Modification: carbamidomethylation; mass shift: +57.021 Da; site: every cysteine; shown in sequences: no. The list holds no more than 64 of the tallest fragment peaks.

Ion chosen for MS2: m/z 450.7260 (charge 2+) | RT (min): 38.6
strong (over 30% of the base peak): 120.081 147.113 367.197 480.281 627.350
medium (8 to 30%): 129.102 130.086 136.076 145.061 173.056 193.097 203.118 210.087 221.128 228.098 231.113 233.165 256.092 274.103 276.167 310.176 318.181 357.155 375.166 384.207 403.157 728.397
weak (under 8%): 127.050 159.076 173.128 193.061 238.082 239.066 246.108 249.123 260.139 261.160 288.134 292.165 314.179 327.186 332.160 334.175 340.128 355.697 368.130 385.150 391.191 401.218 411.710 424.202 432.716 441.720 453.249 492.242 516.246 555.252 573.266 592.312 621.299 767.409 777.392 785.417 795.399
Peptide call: DGTFIGYK, probability 0.99
Theoretical neutral mass: 899.4389 Da | Share of listed intensity explained: 75% | Protein: RAC-alpha serine/threonine-protein kinase (AKT1, P31749) | Residues: 32-39 | Protein's organism: Homo sapiens | Neutral mass: 899.437 Da | Order not fixed by the main ion series: none
Annotation: 120.081 immonium F | 129.102 y1-H2O | 130.086 y1-NH3 | 136.076 immonium Y | 145.061 a2 | 147.113 y1 | 159.076 int(GT) | 173.056 b2 | 221.128 int(TF-CO) | 231.113 int(TF-H2O) | 233.165 int(FI-CO) | 246.108 a3 | 249.123 int(TF) | 256.092 b3-H2O | 261.160 int(FI) | 274.103 b3 | 292.165 y2-H2O | 310.176 y2 | 314.179 y5(2+) | 318.181 int(FIG) | 334.175 int(IGY) | 355.697 y6-H2O(2+) | 367.197 y3 | 384.207 y7-H2O(2+) | 403.157 b4-H2O | 441.720 parent-H2O(2+) | 480.281 y4 | 516.246 b5-H2O | 573.266 b6-H2O | 627.350 y5 | 728.397 y6 | 767.409 y7-H2O | 785.417 y7

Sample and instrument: Source species: Homo sapiens. MS2 fragmentation method: HCD.